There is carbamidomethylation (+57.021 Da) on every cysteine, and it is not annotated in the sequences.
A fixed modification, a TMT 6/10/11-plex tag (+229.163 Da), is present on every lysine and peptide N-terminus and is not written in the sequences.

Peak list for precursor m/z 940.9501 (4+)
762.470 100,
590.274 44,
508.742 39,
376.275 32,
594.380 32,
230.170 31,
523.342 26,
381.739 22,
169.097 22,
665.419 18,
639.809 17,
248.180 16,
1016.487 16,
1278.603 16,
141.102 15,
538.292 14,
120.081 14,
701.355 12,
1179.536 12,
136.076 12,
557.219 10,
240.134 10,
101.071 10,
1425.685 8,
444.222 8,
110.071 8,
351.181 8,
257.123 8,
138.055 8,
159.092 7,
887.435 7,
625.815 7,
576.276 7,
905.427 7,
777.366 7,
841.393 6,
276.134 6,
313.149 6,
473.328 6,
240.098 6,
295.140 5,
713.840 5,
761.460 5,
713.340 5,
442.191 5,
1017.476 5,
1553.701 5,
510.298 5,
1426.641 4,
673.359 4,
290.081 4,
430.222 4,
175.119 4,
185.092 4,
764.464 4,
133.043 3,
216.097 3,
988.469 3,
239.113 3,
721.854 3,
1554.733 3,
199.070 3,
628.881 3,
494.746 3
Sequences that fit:
  GNHYWEYVFQQQPSQEDCEGSSLPAAFK	high, 99%
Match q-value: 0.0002; Source protein: Vitronectin (VTN, Q3ZBS7); Location: 272-299; Taxon: Bos taurus; Precursor neutral mass: 3759.771 Da
Identified fragments: imm Q = 101.071, imm H = 110.071, imm F = 120.081, imm C(cam) = 133.043, imm Y = 136.076, PA-CO internal = 141.102, imm W = 159.092, PA internal = 169.097, PS internal = 185.092, SQ internal = 216.097, intact tag = 230.170, PAA internal = 240.134, QQ internal = 257.123, FQ internal = 276.134, CE internal = 290.081, QPS-H2O internal = 295.140, QPS internal = 313.149, b4^2+ = 351.181, y1 = 376.275, y5^2+ = 381.739, PSQE internal = 442.191, b5^2+ = 444.222, b6^2+ = 508.742, a3 = 510.298, y2 = 523.342, b3 = 538.292, PSQED internal = 557.219, b7^2+ = 590.274, y3 = 594.380, b8^2+ = 639.809, y4 = 665.419, a4 = 673.359, b4 = 701.355, b9^2+ = 713.340, b9^2+ isotope = 713.840, y5 = 762.470, b10^2+ = 777.366, b11^2+ = 841.393, b5 = 887.435, b12^2+ = 905.427, b14-H2O^2+ = 988.469, b6 = 1016.487, b7 = 1179.536, b8 = 1278.603, b9 = 1425.685

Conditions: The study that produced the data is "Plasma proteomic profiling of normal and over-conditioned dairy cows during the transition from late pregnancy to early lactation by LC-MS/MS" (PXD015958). Sample source (organism): Bos taurus. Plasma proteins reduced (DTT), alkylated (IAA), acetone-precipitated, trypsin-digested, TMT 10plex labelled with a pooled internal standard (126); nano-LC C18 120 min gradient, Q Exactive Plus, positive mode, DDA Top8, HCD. Sample conditions: strain: Holstein; material: blood plasma. Peptides were produced with trypsin as the protease. Mass spectrometer: Q Exactive Plus.